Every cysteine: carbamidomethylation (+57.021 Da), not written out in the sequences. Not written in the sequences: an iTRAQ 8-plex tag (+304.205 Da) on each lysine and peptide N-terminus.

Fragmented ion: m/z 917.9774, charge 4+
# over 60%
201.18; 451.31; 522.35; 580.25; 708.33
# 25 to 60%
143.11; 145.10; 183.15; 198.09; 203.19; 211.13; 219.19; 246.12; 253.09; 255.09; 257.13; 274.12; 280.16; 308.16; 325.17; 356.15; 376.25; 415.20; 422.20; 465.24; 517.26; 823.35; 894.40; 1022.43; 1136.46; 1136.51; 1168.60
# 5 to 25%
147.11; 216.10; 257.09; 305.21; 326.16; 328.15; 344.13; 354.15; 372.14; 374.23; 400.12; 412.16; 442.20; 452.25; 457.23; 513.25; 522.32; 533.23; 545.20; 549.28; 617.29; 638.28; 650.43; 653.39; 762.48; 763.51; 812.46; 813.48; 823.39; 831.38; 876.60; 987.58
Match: CDQDAQNPLSAGLQGACLMETVELLQAK (highly likely)
Mods: only the fixed ones; Formula: C140[13C]14H258N42[15N]2O52S3; Theoretical neutral mass: 3667.8469 Da; Precursor mass error: +9.1 ppm; Backbone bonds with an ion: 9 of 27; Source protein: Dynactin subunit 2 (Dctn2, Q6AYH5); Species: Rattus norvegicus; Measured neutral mass: 3667.880 Da
Peak annotations: 198.09 -> internal SAG-H2O; 216.10 -> internal SAG; 257.13 -> internal QGA; 451.31 -> y1; 465.24 -> b1; 522.35 -> y2; 650.43 -> y3; 708.33 -> b3; 763.51 -> y4; 823.35 -> b4; 894.40 -> b5; 1136.51 -> b7

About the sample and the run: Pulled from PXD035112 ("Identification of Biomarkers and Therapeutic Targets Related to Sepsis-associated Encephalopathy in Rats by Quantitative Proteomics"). The origin of the sample is Rattus norvegicus. The study looks for brain proteins altered in sepsis-associated encephalopathy in a rat model. Rats got cecal ligation and puncture (CLP) or sham surgery, whole brains were taken 24 h later, and pooled brain lysates from both groups were compared by isobaric-labelled quantitative proteomics. The protease here was trypsin. The instrument in this experiment was TripleTOF 5600.